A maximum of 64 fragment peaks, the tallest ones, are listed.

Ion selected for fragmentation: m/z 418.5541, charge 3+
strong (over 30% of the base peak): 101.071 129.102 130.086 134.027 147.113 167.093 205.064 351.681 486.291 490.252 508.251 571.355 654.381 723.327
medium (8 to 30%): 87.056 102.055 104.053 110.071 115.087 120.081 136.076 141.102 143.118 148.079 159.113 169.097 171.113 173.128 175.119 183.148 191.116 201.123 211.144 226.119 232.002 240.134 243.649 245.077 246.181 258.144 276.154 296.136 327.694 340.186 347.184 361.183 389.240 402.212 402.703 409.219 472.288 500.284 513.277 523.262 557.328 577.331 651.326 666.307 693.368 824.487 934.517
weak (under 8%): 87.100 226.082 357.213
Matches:
  H[+57.0215]TLNQIDEVK (prob. 0.45)
  [+57.0215]-HTLNQIDEVK (prob. 0.30)
Observed mass: 1252.640 Da
Fragment matches (top candidate):
87.056 imm. N
101.071 imm. Q
102.055 imm. E
110.071 imm. H
129.102 y1-H2O
130.086 y1-NH3
147.113 y1
167.093 a1
246.181 y2
296.136 b2
357.213 y3-H2O
409.219 b3
490.252 y4
523.262 b4
651.326 b5

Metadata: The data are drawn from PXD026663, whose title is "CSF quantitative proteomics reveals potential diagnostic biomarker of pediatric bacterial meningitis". organism=Homo sapiens. Peptides were produced with trypsin as the protease. The instrument used was Q Exactive. Fragments with a clear isotope pattern were recalculated as singly charged ions.